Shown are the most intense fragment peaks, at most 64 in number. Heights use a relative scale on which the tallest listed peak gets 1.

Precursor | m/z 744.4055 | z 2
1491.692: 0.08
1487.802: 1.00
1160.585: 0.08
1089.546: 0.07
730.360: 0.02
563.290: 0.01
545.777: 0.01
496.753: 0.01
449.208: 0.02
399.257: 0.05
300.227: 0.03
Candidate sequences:
1. K[+86.0368]IAPYVAHNFNK - low
Precursor neutral mass: 1486.796 Da
Identified fragments: {"730.360": "y6", "496.753": "y8^2+", "1089.546": "y9", "1160.585": "y10", "399.257": "b3", "300.227": "a2", "1487.802": "parent"}

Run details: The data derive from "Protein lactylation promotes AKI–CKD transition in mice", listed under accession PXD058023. Biological source: Mus musculus. Sample details: material: kidney. Protein digestion was performed with trypsin. Which instrument? timsTOF Pro. Fragment peaks have been charge-reduced to 1+ wherever their charge could be determined.